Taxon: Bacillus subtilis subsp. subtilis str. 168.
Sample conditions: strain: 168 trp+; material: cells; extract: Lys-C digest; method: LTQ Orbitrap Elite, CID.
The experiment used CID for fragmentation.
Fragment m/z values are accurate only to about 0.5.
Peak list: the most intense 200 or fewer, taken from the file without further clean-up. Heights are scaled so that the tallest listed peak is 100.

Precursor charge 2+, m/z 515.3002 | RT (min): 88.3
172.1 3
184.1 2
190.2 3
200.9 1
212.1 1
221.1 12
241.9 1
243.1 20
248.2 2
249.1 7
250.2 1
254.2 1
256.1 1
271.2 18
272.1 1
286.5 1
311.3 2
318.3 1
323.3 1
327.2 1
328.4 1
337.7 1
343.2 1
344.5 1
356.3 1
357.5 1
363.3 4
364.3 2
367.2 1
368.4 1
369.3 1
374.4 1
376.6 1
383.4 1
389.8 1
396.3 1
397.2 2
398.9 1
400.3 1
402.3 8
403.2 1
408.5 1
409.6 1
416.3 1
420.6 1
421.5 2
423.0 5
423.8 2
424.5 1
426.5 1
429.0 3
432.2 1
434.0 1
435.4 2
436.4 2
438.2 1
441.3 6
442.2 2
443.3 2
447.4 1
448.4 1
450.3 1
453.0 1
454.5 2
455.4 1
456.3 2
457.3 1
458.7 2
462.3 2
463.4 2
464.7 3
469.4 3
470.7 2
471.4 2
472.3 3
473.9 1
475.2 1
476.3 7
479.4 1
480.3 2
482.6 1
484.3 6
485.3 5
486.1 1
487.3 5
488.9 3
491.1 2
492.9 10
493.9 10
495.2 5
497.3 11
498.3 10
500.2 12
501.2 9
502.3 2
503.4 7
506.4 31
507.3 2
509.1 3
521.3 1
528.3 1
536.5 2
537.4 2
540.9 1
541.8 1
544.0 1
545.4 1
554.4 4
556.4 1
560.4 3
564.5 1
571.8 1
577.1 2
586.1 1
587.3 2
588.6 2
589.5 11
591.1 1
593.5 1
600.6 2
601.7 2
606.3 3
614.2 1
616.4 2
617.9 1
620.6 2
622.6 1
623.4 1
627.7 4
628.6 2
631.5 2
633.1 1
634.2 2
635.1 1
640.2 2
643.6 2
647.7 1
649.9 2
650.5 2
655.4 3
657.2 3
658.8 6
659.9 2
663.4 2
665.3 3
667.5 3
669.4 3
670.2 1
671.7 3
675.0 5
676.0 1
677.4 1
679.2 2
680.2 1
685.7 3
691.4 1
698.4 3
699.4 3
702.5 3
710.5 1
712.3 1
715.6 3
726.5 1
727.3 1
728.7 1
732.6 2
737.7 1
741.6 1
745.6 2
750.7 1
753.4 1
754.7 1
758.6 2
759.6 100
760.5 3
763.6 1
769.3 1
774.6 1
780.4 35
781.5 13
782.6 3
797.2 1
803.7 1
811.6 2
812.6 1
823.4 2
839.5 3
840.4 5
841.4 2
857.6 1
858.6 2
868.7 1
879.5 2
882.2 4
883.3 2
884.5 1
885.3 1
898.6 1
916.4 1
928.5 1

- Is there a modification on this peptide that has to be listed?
  Yes. Present: carbamidomethylation on the N-terminus.

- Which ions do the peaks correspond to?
  248.2 is y2 | 363.3 is y3 | 476.3 is y4 | 589.5 is y5 | 702.5 is y6 | 759.6 is y7 | 172.1 is b1 | 271.2 is b2 | 441.3 is b4 | 554.4 is b5 | 667.5 is b6 | 537.4 is b5-NH3 | 243.1 is a2 | 506.4 is p-H2O++ | 442.2 is b4 isotope | 760.5 is y7 isotope

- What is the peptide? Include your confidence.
  (cam)-NVGILLDTK, probability 85%; or other, probability 15%

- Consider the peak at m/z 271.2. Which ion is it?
  The peak at m/z 271.2 is assigned to b2, which represents the first 2 residues (NV), charge 1+.

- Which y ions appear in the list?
  y2, y3, y4, y5, y6 and y7.

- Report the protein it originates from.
  Pyruvate kinase (pyk, P80885), residues 60 to 68.